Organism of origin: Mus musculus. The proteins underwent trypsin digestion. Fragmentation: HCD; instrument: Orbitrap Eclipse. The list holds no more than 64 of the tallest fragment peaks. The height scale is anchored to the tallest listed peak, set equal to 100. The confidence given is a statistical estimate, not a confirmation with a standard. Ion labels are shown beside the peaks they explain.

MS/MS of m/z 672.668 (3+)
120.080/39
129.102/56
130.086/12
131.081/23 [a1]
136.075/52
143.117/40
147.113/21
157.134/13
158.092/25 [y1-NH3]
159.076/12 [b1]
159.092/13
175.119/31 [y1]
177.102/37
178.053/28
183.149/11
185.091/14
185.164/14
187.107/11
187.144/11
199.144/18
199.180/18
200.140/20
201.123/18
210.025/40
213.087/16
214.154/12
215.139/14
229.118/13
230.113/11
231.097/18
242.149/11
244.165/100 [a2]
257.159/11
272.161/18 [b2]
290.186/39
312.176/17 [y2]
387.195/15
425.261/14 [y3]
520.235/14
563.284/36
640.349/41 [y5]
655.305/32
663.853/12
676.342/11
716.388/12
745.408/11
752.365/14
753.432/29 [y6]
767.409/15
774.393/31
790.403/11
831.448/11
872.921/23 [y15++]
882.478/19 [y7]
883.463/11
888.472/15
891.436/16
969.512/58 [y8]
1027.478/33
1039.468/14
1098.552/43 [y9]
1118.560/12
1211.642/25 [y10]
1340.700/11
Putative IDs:
1. (+57.02)-TLDSTTELESELSQLHR: 0.85
Theoretical neutral mass: 2014.9807 Da
Backbone bonds with an ion: 11 of 16
Order taken from the database: D3-E7, S13-Q14